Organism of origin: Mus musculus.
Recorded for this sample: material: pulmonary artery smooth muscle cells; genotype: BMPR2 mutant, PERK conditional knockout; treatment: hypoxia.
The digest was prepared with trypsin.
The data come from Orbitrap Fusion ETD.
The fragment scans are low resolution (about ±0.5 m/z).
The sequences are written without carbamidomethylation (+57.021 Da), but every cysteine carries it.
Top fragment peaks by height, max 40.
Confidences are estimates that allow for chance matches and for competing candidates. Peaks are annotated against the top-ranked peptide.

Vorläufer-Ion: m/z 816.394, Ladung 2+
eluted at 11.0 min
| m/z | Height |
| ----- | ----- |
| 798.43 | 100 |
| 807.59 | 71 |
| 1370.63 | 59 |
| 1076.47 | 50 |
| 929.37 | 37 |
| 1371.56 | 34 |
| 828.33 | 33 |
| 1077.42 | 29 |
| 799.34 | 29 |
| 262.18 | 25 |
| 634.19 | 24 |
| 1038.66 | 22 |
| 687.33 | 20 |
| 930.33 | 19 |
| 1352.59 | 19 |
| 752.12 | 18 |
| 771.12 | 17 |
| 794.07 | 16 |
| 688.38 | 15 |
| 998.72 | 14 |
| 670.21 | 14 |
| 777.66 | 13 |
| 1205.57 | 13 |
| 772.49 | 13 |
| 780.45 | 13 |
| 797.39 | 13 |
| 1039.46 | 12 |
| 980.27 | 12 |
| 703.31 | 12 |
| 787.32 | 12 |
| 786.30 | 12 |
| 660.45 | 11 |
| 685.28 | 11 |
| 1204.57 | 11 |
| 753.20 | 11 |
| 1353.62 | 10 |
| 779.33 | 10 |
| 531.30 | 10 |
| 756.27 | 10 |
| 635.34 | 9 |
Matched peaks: [(262.18, "y2 +SR"), (634.19, "y6"), (828.33, "y8 +GH"), (929.37, "y9 +T"), (1076.47, "y10 +F"), (1204.57, "y11 +K"), (752.12, "y14++ +AVQ"), (703.31, "b6"), (1370.63, "b13"), (685.28, "b6-H2O"), (786.30, "b7-H2O"), (787.32, "b7-NH3"), (1352.59, "b13-H2O"), (807.59, "p-H2O++"), (635.34, "y6 M+1"), (930.33, "y9 M+1"), (1077.42, "y10 M+1"), (1371.56, "b13 M+1")]
Assignment: EAVQKFTGHGAEDSR
Est. probability: 0.99
Other possibilities: none close
Mods: none; Chemical formula: C68H106N22O25; Backbone bonds with an ion: 7 of 14; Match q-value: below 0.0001; Protein match: Serum amyloid A-3 protein (Saa3, P04918); Residues the ladder does not order: A2-Q4, G8-H9, G10-D13, S14-R15